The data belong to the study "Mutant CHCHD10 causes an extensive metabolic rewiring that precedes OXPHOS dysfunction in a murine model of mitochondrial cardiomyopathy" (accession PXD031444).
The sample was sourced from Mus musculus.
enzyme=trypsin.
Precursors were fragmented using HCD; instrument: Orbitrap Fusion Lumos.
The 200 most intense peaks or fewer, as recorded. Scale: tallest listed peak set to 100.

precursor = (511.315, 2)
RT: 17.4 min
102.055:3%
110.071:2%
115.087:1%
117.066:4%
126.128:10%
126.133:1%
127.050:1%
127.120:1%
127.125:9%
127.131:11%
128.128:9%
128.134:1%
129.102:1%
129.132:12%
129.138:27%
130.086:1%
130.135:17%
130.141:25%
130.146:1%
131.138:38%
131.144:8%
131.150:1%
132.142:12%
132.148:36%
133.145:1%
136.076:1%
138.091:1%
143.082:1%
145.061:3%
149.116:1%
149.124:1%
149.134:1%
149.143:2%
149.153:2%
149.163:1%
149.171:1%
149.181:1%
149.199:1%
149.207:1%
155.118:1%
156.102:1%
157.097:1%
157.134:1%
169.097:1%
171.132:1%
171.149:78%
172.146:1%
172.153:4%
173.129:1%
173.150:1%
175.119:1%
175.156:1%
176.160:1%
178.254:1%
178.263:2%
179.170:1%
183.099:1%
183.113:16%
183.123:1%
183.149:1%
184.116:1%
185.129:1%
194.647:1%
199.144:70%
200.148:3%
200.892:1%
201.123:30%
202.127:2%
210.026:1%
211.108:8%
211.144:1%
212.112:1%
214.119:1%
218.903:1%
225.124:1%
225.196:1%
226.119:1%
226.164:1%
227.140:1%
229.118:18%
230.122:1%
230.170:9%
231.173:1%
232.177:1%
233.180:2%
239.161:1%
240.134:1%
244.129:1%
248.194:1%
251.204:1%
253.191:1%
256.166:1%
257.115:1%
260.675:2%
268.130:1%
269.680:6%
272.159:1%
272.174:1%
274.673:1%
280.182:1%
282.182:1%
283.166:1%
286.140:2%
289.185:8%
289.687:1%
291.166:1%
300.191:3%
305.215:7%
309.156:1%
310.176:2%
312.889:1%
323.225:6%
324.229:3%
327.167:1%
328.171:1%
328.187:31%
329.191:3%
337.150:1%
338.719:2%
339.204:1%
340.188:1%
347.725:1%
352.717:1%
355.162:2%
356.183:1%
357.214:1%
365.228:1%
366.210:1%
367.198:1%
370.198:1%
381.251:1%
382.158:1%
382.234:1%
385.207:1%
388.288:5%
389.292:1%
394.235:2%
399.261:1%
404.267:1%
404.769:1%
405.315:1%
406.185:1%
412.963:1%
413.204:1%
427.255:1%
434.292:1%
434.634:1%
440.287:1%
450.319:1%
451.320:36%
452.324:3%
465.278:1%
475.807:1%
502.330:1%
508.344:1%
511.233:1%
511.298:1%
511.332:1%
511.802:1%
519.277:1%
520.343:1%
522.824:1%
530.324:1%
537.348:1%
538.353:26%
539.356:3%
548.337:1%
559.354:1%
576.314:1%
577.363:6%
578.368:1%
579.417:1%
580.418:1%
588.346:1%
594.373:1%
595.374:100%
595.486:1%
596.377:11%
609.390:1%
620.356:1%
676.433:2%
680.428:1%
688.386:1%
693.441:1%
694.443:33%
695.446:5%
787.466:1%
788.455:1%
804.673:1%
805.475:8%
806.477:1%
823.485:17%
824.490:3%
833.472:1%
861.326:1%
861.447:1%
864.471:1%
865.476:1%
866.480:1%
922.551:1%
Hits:
#1 VVEVGSK[TMTpro] - very strong
Calculated mass: 1020.6140 Da
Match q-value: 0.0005
Measured neutral mass: 1020.615 Da
Order not fixed by the main ion series: none
Peak labels:
451.320,y1
538.353,y2
595.374,y3
694.443,y4
347.725,y4 2+
823.485,y5
922.551,y6
199.144,b2
328.187,b3
427.255,b4
434.292,y1-NH3
520.343,y2-H2O
577.363,y3-H2O
676.433,y4-H2O
338.719,y4-H2O 2+
805.475,y5-H2O
310.176,b3-H2O
171.149,a2
300.191,a3
399.261,a4
117.066,internal GS-CO
127.050,internal GS-H2O
129.102,internal VG-CO
145.061,internal GS
157.097,internal VG
201.123,internal VE-CO
211.108,internal VE-H2O
226.119,internal VGS-H2O
229.118,internal VE
244.129,internal VGS
268.130,internal EVG-H2O
286.140,internal EVG
385.207,internal VEVG
102.055,imm E
305.215,cleaved tag
126.128,tag reporter
126.133,tag reporter
127.120,tag reporter
127.125,tag reporter
127.131,tag reporter
128.128,tag reporter
128.134,tag reporter
129.132,tag reporter
129.138,tag reporter
130.135,tag reporter
130.141,tag reporter
130.146,tag reporter
131.138,tag reporter
131.144,tag reporter
131.150,tag reporter
132.142,tag reporter
132.148,tag reporter
133.145,tag reporter
172.153,a2 M+1
200.148,b2 M+1
202.127,internal VE-CO M+1
212.112,internal VE-H2O M+1
230.122,internal VE M+1
329.191,b3 M+1
452.324,y1 M+1
539.356,y2 M+1
578.368,y3-H2O M+1
596.377,y3 M+1
695.446,y4 M+1
806.477,y5-H2O M+1
824.490,y5 M+1